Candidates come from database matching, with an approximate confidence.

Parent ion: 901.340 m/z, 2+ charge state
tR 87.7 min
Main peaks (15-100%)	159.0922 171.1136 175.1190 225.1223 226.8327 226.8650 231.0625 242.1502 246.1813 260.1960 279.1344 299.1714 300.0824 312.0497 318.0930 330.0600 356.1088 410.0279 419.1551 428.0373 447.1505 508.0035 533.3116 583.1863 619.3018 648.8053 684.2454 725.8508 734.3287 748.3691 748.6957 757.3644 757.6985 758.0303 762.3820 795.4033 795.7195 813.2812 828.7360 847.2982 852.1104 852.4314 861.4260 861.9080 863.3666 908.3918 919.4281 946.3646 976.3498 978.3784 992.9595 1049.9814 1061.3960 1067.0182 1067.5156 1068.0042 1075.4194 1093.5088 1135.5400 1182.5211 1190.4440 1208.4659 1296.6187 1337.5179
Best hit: DDSFFDVYTEC[+305.0682]R (probable)
PTMs: glutathionylation on C11
Elemental formula: C75H104N18O30S2
Theoretical neutral mass: 1800.6607 Da
Backbone bonds with an ion: 8 of 11
Marked peaks:
175.1190  y(1)
231.0625  b(2)
300.0824  b(3)-H2O
318.0930  b(3)
447.1505  b(4)-H2O
813.2812  y(4)
976.3498  y(5)
1075.4194  y(6)
1190.4440  y(7)
1337.5179  y(8)

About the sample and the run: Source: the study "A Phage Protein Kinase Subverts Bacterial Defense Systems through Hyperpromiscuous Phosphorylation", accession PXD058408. This one is from Escherichia coli. Conditions of this sample: material: cells. Digestion: trypsin. Fragmentation was carried out by HCD.